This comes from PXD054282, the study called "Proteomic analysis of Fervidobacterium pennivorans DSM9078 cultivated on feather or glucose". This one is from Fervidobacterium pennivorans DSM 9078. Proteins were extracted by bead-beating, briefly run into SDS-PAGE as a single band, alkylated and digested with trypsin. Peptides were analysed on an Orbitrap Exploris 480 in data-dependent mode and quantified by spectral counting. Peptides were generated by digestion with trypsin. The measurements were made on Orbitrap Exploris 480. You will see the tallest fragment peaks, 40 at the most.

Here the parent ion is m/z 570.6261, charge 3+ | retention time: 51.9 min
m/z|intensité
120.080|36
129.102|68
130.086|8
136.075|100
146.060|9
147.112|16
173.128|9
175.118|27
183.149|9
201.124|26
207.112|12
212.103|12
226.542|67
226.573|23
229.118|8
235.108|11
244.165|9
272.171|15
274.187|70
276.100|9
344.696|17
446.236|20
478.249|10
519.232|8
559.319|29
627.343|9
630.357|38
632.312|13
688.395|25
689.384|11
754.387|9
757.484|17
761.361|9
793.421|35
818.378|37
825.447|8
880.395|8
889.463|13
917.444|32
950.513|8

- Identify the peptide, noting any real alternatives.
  {"M[Oxidation]RTNIEGVYAIGDVR": 0.99}

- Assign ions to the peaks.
  136.075 Imm-Y | 175.118 y1+ | 207.112 int. YA-CO | 235.108 int. YA | 274.187 y2+ | 446.236 y4+ | 519.232 b4+ | 559.319 y5+ | 630.357 y6+ | 632.312 b5+ | 754.387 b7-CH4SO+ | 761.361 b6+ | 793.421 y7+ | 818.378 b7+ | 917.444 b8+

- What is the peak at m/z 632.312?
  m/z 632.312 is identified as b5+, representing the first 5 residues (MRTNI), charge 1+.